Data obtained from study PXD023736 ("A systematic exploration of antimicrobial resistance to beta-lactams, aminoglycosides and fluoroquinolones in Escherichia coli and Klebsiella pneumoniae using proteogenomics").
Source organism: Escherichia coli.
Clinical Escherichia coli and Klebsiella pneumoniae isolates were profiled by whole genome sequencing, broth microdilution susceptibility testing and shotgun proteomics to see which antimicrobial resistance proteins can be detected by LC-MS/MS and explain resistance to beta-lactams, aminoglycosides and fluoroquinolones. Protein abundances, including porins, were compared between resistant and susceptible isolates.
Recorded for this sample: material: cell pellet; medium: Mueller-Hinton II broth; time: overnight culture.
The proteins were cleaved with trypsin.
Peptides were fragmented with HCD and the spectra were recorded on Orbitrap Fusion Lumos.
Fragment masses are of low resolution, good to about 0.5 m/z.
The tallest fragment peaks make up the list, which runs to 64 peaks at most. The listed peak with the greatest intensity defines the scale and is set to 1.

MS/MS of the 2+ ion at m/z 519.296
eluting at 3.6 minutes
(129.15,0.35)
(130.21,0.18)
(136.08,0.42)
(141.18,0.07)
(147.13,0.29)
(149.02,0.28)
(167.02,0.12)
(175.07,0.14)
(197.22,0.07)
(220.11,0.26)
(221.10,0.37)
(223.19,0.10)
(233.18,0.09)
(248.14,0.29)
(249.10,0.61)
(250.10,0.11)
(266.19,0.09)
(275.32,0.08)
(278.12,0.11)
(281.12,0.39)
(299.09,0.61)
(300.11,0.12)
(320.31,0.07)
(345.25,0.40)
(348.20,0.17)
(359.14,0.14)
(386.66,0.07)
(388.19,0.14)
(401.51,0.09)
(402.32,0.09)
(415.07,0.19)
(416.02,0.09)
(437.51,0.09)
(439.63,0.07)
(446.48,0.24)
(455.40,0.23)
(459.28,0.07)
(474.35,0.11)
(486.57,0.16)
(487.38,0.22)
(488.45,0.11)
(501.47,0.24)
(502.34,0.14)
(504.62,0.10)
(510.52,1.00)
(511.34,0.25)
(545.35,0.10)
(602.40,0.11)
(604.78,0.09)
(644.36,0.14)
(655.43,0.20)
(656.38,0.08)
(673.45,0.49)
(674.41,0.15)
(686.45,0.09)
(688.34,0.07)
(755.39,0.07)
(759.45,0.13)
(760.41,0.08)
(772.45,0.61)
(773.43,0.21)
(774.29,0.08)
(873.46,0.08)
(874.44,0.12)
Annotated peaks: y_1 (147.13), y_4 (487.38), y_5 (602.40), y_6 (673.45), y_7 (772.45), y_7^2 (386.66), y_8^2 (455.40), b_2 (266.19), y_1-H2O (129.15), y_6-H2O (655.43), y_7-NH3 (755.39), b_2-H2O (248.14), b_2-NH3 (249.10), b_3-NH3 (348.20), b_8-H2O (873.46), b_8-NH3 (874.44), parent-H2O^2 (510.52), y_6-H2O iso1 (656.38), y_6 iso1 (674.41), y_7 iso1 (773.43)
Peptide call: QHVADRLAK
Conf.: secure, 99%
Lower-ranked matches: -
Mods: none
Elemental formula: C44H76N16O13
Calculated monoisotopic mass: 1036.5778 Da
Matched intensity: 43%
Taxon: Escherichia coli
Order not fixed by the main ion series: R6-A8